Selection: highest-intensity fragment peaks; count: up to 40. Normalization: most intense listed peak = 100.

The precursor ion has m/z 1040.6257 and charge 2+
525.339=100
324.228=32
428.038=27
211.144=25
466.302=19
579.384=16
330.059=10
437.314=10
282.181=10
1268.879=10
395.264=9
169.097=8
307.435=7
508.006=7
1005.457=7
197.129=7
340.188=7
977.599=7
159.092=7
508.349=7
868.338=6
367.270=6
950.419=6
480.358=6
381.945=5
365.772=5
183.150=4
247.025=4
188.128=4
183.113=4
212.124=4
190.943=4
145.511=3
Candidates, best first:
  APLILALANPEPEILPPLAK 90%
Error: +1.2 ppm
Matched intensity: 54%
Cleavages seen: 7 of 19
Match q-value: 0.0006
Observed mass: 2079.237 Da
Residues whose order the peaks leave open: A1-P2, L7-E11, P12-L15, P16-K20
Assignments:
- y5+, 525.339
- int PLI, 324.228
- b6+, 579.384
- int PLIL, 437.314
- b3+, 282.181
- b4+, 395.264
- b2+, 169.097
- int PEI, 340.188
- y9+, 977.599
- b5+, 508.349
- a4+, 367.270

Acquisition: Digested with trypsin.